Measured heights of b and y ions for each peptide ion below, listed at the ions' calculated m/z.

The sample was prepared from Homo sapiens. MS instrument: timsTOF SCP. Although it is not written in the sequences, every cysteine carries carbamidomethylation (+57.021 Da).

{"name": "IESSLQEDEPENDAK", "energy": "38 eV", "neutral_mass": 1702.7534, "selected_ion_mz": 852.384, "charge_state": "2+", "mz_values": [243.134, 417.198, 447.220, 530.282, 658.341, 673.315, 787.383, 802.358, 902.410, 917.385, 1031.453, 1046.427, 1174.486, 1374.602], "intensity_values": [342, 488, 45, 452, 60, 1000, 412, 151, 261, 231, 462, 804, 312, 106], "ann": ["b2", "b4", "y4", "b5", "b6", "y6", "b7", "y7", "b8", "y8", "b9", "y9", "y10", "y12"]}

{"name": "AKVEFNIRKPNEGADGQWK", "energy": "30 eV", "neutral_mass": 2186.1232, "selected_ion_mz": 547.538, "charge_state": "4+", "mz_values": [333.192, 428.250, 461.251, 518.272, 543.825, 575.319, 633.299, 693.350, 704.336, 749.892, 761.358, 806.913, 863.947, 890.400, 944.969], "intensity_values": [612, 708, 422, 585, 1000, 775, 510, 374, 435, 891, 810, 660, 483, 381, 61], "ann": ["y2", "b4", "y3", "y4", "b9^2", "b5", "y5", "y12^2", "y6", "y13^2", "y7", "y14^2", "b16^2", "y8", "y16^2"]}

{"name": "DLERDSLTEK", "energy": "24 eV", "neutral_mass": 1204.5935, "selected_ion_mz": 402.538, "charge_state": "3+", "mz_values": [276.155, 315.148, 377.203, 424.727, 489.249, 490.287, 545.791, 577.319, 629.289, 692.346, 716.321], "intensity_values": [553, 331, 282, 280, 1000, 144, 251, 438, 72, 26, 193], "ann": ["y2", "b5^2", "y3", "y7^2", "y8^2", "y4", "y9^2", "y5", "b5", "y6", "b6"]}

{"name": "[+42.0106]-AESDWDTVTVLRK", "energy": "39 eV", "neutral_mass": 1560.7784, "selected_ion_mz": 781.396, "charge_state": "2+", "mz_values": [243.098, 303.214, 330.130, 416.298, 445.157, 515.366, 616.414, 631.236, 715.482, 746.263, 816.530, 847.310, 931.557, 946.379, 1047.427, 1117.636, 1232.663, 1259.579, 1319.695, 1415.680], "intensity_values": [373, 724, 141, 599, 655, 521, 1000, 368, 354, 178, 581, 215, 458, 125, 99, 238, 162, 99, 90, 86], "ann": ["b2", "y2", "b3", "y3", "b4", "y4", "y5", "b5", "y6", "b6", "y7", "b7", "y8", "b8", "b9", "y9", "y10", "b11", "y11", "b12"]}

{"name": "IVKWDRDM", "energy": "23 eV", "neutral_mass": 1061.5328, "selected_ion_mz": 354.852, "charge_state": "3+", "mz_values": [421.186, 425.697, 457.248, 475.232, 536.213, 722.293, 850.388], "intensity_values": [493, 860, 403, 421, 860, 1000, 412], "ann": ["y3", "y6^2", "b7^2", "y7^2", "y4", "y5", "y6"]}

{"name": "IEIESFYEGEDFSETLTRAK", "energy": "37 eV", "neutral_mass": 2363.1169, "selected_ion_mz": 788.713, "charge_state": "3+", "mz_values": [243.134, 356.218, 374.251, 453.256, 485.261, 526.790, 572.293, 588.383, 677.336, 719.361, 741.857, 818.473, 896.923, 940.439, 1004.960, 1052.573, 1061.502, 1126.024], "intensity_values": [629, 587, 818, 531, 762, 853, 469, 420, 545, 84, 1000, 644, 482, 469, 140, 392, 615, 650], "ann": ["b2", "b3", "y3", "y8^2", "b4", "y9^2", "b5", "y5", "y12^2", "b6", "y13^2", "y7", "y15^2", "y16^2", "y17^2", "y9", "y18^2", "y19^2"]}

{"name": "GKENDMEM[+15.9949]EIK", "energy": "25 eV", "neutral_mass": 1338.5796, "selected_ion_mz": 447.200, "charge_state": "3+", "mz_values": [260.197, 315.166, 389.239, 398.683, 536.275, 544.236, 665.317, 675.277], "intensity_values": [514, 324, 282, 475, 331, 1000, 370, 113], "ann": ["y2", "b3", "y3", "y6^2", "y4", "b5", "y5", "b6"]}

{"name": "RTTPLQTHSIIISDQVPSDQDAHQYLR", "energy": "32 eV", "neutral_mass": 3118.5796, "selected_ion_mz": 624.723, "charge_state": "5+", "mz_values": [288.203, 359.204, 394.214, 451.266, 451.728, 511.773, 515.757, 568.315, 573.270, 579.325, 616.786, 624.857, 665.313, 681.399, 697.399, 714.847, 716.384, 724.915, 782.428, 787.421, 798.447, 846.457, 902.448, 935.506, 1232.565], "intensity_values": [479, 368, 368, 296, 246, 714, 457, 1000, 386, 318, 575, 307, 868, 525, 303, 36, 282, 207, 361, 214, 275, 418, 93, 193, 182], "ann": ["y2", "b3", "y6^2", "y3", "y7^2", "b9^2", "y8^2", "b10^2", "y9^2", "y4", "y10^2", "b11^2", "y11^2", "b12^2", "b6", "y12^2", "y5", "b13^2", "b14^2", "y6", "b7", "b15^2", "y7", "b8", "y10"]}

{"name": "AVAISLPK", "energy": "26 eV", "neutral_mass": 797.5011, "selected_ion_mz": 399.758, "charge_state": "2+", "mz_values": [242.150, 244.166, 357.250, 442.266, 444.282, 557.366, 628.403, 727.471], "intensity_values": [102, 248, 236, 198, 263, 244, 1000, 167], "ann": ["b3", "y2", "y3", "b5", "y4", "y5", "y6", "y7"]}

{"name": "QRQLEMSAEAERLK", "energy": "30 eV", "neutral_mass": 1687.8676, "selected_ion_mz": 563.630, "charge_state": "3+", "mz_values": [285.167, 328.180, 373.214, 413.226, 416.298, 437.216, 452.248, 517.769, 526.310, 537.256, 545.341, 582.290, 616.378, 655.352, 715.346, 745.420, 786.393, 816.457, 873.425, 903.489, 944.462, 1034.530, 1073.504], "intensity_values": [374, 768, 465, 470, 232, 520, 712, 510, 389, 556, 803, 712, 384, 717, 692, 1000, 646, 313, 258, 565, 616, 293, 202], "ann": ["b2", "b5^2", "y6^2", "b3", "y3", "b7^2", "y8^2", "y9^2", "b4", "b9^2", "y4", "y10^2", "y5", "b5", "b12^2", "y6", "b6", "y7", "b7", "y8", "b8", "y9", "b9"]}

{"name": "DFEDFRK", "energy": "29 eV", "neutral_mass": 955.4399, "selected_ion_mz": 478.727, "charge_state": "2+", "mz_values": [263.103, 450.282, 565.309, 694.352, 810.342, 841.420], "intensity_values": [473, 807, 1000, 833, 226, 521], "ann": ["b2", "y3", "y4", "y5", "b6", "y6"]}

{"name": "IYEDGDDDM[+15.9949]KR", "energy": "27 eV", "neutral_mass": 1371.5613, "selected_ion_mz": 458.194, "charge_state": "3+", "mz_values": [277.155, 426.679, 450.249, 548.714, 578.246, 630.246, 680.303, 795.330, 852.352, 967.379, 1096.421], "intensity_values": [186, 1000, 543, 622, 700, 536, 314, 593, 714, 450, 493], "ann": ["b2", "y7^2", "y3", "y9^2", "b5", "y10^2", "y5", "y6", "y7", "y8", "y9"]}